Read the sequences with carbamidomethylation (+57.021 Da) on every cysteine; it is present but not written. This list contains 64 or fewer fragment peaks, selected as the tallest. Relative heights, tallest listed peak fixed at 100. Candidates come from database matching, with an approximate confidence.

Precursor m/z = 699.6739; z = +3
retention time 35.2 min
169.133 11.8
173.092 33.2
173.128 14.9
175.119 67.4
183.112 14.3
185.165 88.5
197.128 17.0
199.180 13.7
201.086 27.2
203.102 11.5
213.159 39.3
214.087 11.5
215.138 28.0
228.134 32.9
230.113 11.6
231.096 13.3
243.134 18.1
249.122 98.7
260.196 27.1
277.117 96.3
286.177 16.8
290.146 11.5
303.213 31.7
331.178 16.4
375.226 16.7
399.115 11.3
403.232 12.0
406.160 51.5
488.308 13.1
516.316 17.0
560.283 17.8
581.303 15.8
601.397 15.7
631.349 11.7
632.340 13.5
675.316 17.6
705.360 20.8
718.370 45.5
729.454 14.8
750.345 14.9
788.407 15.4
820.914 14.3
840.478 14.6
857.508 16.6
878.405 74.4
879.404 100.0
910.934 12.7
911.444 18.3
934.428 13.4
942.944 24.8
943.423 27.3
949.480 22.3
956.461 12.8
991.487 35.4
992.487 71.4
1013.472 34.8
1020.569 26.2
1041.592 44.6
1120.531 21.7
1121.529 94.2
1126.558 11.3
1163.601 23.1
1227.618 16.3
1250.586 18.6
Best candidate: VLEDGDLQTLGM[Oxidation]LDYDKR (high, 99%)
Modified residues: oxidation on M12
Calculated monoisotopic mass: 2096.0096 Da
Bonds covered: 10 of 17
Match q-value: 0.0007
Neutral mass: 2096.000 Da
Annotated peaks:
169.133 11.8 n/a
173.092 33.2 n/a
173.128 14.9 n/a
175.119 67.4 y1
183.112 14.3 n/a
185.165 88.5 a2
197.128 17.0 n/a
199.180 13.7 n/a
201.086 27.2 n/a
203.102 11.5 n/a
213.159 39.3 b2
214.087 11.5 n/a
215.138 28.0 n/a
228.134 32.9 n/a
230.113 11.6 n/a
231.096 13.3 n/a
243.134 18.1 n/a
249.122 98.7 n/a
260.196 27.1 n/a
277.117 96.3 n/a
286.177 16.8 n/a
290.146 11.5 n/a
303.213 31.7 y2
331.178 16.4 n/a
375.226 16.7 n/a
399.115 11.3 n/a
403.232 12.0 n/a
406.160 51.5 n/a
488.308 13.1 n/a
516.316 17.0 n/a
560.283 17.8 n/a
581.303 15.8 y4
601.397 15.7 n/a
631.349 11.7 n/a
632.340 13.5 n/a
675.316 17.6 n/a
705.360 20.8 n/a
718.370 45.5 n/a
729.454 14.8 n/a
750.345 14.9 n/a
788.407 15.4 n/a
820.914 14.3 y14^2
840.478 14.6 n/a
857.508 16.6 n/a
878.405 74.4 y15^2
879.404 100.0 n/a
910.934 12.7 y16-64^2
911.444 18.3 n/a
934.428 13.4 y16-17^2
942.944 24.8 y16^2
943.423 27.3 n/a
949.480 22.3 n/a
956.461 12.8 y7
991.487 35.4 n/a
992.487 71.4 n/a
1013.472 34.8 y8
1020.569 26.2 n/a
1041.592 44.6 n/a
1120.531 21.7 n/a
1121.529 94.2 n/a
1126.558 11.3 y9
1163.601 23.1 y10-64
1227.618 16.3 y10
1250.586 18.6 n/a
Another precursor seems to contribute: FEELCSDLLDR, 2+, precursor 698.82. Ions: b2 277.117, y2 290.146, y3 403.232, b3 406.160, y4 516.316, y6 718.370, y8 991.487, y9 1120.531

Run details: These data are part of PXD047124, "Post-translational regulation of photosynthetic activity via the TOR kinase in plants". The sample was sourced from Nicotiana benthamiana. The sample: material: leaf; treatment: biotin labelling; time: 30 min; extract: streptavidin enrichment of biotinylated proteins. Proteolysis was carried out with trypsin. Acquisition details: instrument Q Exactive, fragmentation HCD.